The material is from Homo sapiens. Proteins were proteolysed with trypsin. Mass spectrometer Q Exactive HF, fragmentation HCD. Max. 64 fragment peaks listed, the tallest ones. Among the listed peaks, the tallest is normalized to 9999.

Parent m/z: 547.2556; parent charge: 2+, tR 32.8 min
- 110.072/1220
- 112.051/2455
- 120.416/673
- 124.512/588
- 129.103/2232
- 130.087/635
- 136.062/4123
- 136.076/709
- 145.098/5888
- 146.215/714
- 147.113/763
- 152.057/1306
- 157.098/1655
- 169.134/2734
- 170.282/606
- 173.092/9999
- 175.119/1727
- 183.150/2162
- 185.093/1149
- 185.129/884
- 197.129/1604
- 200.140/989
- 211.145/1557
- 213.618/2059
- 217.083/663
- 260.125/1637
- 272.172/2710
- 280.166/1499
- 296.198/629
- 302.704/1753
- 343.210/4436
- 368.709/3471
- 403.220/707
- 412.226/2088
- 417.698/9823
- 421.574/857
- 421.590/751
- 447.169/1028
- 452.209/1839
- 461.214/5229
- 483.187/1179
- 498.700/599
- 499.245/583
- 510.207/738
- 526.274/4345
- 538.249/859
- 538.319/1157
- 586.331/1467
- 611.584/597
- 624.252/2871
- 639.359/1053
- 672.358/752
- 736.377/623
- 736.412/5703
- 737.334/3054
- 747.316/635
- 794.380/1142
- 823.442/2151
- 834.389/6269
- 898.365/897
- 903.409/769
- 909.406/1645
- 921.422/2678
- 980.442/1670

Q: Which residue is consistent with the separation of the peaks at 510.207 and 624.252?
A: Observed difference: 114.045. Matching residue: asparagine (N). Residue mass: 114.043.

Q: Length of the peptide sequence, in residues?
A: 10 residues long.

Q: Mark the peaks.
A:
mz,ion
173.092,b2
417.698,y7^2
834.389,y7
145.098,a2
736.412,y7-H3PO4
461.214,y8^2
343.210,y3
526.274,y5-H3PO4
368.709,y7-H3PO4^2
737.334,y6
624.252,y5
921.422,y8
183.150,internal-PI-CO
823.442,y8-H3PO4
452.209,y8-H2O^2
175.119,y1
157.098,internal-SP-CO
260.125,b3
211.145,internal-PI
185.093,internal-SP
639.359,y6-H3PO4
538.249,p-H2O^2
903.409,y8-H2O
510.207,y4

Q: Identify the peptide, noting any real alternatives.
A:
  TASPINS[Phospho]PAR - almost certain, 99%

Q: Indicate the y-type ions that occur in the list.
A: y1, y3, y4, y5, y6, y7 and y8.